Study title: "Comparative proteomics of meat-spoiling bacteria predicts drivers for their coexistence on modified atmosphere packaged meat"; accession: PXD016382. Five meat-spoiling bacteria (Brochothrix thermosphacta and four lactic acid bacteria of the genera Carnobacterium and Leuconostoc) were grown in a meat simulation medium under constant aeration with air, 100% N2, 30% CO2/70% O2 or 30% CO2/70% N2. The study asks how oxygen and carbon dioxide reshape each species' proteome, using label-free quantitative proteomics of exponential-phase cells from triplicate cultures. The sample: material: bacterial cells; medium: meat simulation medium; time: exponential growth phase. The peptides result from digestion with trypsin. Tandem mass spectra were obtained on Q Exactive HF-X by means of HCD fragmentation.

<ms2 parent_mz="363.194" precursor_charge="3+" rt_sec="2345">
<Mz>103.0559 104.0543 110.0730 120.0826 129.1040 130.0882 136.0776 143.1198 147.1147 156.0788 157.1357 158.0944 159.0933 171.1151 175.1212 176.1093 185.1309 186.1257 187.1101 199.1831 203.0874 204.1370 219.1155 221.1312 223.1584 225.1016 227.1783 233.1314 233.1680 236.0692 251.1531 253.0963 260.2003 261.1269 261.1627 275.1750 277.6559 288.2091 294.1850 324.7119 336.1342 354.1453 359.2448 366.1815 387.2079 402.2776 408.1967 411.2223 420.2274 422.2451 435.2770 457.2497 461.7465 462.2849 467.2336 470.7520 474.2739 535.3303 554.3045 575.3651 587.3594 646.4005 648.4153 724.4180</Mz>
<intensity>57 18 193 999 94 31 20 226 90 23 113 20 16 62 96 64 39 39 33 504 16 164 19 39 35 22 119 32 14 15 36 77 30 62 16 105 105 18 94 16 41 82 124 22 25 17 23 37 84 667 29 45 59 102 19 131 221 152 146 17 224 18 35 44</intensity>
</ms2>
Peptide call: FTDHLDALR
Certainty: 99%
Also possible: none found
Elemental formula: C48H74N14O15; Backbone bonds with an ion: 8 of 8; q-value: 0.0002; Source protein: Fe-S cluster assembly protein SufD (sufD, A0AAW9JWN3); Position in protein: 6-14; Measured neutral mass: 1086.560 Da; Stretches of unproven order: none
Fragment annotation:
175.1212	y1
288.2091	y2
359.2448	y3
474.2739	y4
587.3594	y5
294.1850	y5²⁺
724.4180	y6
420.2274	y7²⁺
470.7520	y8²⁺
158.0944	y1-NH3
457.2497	y4-NH3
411.2223	y7-H2O²⁺
461.7465	y8-H2O²⁺
221.1312	a2
336.1342	int TDH-H2O
354.1453	int TDH
366.1815	int DHL
467.2336	int TDHL
110.0730	imm H
120.0826	imm F